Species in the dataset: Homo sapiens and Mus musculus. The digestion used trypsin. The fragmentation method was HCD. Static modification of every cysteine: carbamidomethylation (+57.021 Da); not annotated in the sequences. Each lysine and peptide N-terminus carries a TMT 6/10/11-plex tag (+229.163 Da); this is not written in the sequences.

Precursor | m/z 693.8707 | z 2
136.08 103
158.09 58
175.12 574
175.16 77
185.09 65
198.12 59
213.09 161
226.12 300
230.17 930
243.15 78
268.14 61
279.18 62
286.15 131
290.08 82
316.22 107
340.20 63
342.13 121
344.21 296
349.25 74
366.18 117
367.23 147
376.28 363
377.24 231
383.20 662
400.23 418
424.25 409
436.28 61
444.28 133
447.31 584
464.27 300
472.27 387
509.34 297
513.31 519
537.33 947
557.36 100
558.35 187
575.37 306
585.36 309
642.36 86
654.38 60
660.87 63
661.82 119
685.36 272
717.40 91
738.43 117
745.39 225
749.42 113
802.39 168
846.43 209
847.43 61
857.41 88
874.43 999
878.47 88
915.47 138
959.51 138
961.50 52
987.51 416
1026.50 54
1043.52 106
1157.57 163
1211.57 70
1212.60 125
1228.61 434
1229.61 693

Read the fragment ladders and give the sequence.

Neutral mass 1385.727 Da (precursor m/z 693.8707, 2+).

y ions, from the C-terminus, starting at water plus a proton (19.018):
y1 175.12: +156.10 = R
y3 400.23: +225.11 = a gap that could be P + Q
y4 513.31: +113.08 = L/I
y5 642.36: +129.05 = E
y6 802.39: +160.03 = C(+57.02)
y7 915.47: +113.08 = L/I
y8 1043.52: +128.05 = Q
Spacing between the final y ion and MH+: 343.21 = N with the terminal +229.16

Here is the b series, read from the N-terminus and starting from a proton (1.007):
b1 344.21: +343.20 = N with the terminal +229.16
b2 472.27: +128.06 = Q
b3 585.36: +113.09 = L/I
b4 745.39: +160.03 = C(+57.02)
b5 874.43: +129.04 = E
b6 987.51: +113.08 = L/I
Subtracting water and the last b ion from MH+: 381.21 = a gap of unknown composition

Partial sequence: NQLCEL[225.11]R. L = Leu or Ile.

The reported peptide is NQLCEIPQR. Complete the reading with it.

PQ weighs 225.111, for the gap of 225.11.
The whole peptide comes to 1385.729 Da, against 1385.727 measured.

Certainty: 99%
Peaks accounted for:
158.09  y1-17
175.12  y1
198.12  internal PQ-28
226.12  internal PQ
230.17  whole tag
286.15  y2-17
290.08  internal CE
316.22  a1
344.21  b1
383.20  y3-17
400.23  y3
444.28  a2
472.27  b2
513.31  y4
557.36  a3
585.36  b3
642.36  y5
685.36  p-17^2
717.40  a4
745.39  b4
802.39  y6
846.43  a5
857.41  b5-17
874.43  b5
915.47  y7
959.51  a6
987.51  b6
1026.50  y8-17
1043.52  y8